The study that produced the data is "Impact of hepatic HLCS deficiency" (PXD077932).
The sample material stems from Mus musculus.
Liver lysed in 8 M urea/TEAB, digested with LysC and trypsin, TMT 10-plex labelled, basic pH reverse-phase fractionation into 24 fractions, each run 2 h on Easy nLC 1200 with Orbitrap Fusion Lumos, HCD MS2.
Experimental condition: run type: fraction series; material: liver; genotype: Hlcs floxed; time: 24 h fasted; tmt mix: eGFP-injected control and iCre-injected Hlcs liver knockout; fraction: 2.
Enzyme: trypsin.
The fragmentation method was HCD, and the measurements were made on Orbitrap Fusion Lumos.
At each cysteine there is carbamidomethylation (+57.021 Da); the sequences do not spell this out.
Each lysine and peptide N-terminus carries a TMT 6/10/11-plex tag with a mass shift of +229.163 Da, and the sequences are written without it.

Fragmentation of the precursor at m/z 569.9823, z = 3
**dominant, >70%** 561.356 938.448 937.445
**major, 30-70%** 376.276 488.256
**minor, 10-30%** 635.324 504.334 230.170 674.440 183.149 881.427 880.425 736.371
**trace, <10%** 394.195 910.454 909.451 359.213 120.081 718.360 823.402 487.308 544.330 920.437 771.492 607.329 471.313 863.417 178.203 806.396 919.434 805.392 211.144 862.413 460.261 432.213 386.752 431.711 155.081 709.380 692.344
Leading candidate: EEFTSGGPLGQK [very strong, 99%]
Mods: only the fixed ones
Formula: C70[13C]8H124N16[15N]2O24
Cleavages seen: 11 of 11
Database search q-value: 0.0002
Observed mass: 1706.925 Da
Stretches of unproven order: none
Fragment matches: 120.081 immonium F, 155.081 internal GP, 183.149 internal PL-CO, 211.144 internal PL, 230.170 cleaved tag, 359.213 b1, 376.276 y1, 460.261 a2, 487.308 y2-NH3, 488.256 b2, 504.334 y2, 544.330 y3-NH3, 561.356 y3, 607.329 a3, 635.324 b3, 674.440 y4, 718.360 b4-H2O, 736.371 b4, 771.492 y5, 805.392 b5-H2O, 806.396 b5-H2O M+1, 823.402 b5, 862.413 b6-H2O, 880.425 b6, 881.427 b6 M+1, 909.451 a7, 910.454 a7 M+1, 919.434 b7-H2O, 937.445 b7, 938.448 b7 M+1